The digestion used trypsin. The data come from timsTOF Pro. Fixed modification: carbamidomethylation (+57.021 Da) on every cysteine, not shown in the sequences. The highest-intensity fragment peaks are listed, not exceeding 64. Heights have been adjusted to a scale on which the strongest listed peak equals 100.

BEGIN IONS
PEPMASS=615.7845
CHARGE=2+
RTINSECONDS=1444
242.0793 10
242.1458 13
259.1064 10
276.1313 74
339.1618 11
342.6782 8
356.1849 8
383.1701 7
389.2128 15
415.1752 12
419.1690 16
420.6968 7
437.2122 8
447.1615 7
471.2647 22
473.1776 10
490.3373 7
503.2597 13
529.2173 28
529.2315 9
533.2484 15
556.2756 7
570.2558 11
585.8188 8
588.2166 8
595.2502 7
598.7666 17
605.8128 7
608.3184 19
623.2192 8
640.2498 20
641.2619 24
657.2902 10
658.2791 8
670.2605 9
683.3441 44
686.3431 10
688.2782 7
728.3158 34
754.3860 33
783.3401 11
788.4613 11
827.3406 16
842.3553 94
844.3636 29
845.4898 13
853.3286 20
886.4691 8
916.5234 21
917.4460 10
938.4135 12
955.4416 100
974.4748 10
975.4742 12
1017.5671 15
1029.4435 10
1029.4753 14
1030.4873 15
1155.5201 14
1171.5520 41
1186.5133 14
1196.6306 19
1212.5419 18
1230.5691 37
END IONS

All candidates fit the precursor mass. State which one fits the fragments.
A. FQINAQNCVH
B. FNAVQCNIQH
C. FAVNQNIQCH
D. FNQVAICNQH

A fits best.

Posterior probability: 99%
Peak labels: 259.11 [b2-NH3] | 276.13 [b2] | 389.21 [b3] | 415.18 [y3] | 503.26 [b4] | 529.22 [y4] | 640.25 [y5-NH3] | 728.32 [y6] | 842.36 [y7] | 938.41 [y8-NH3] | 955.44 [y8] | 1230.57 [precursor]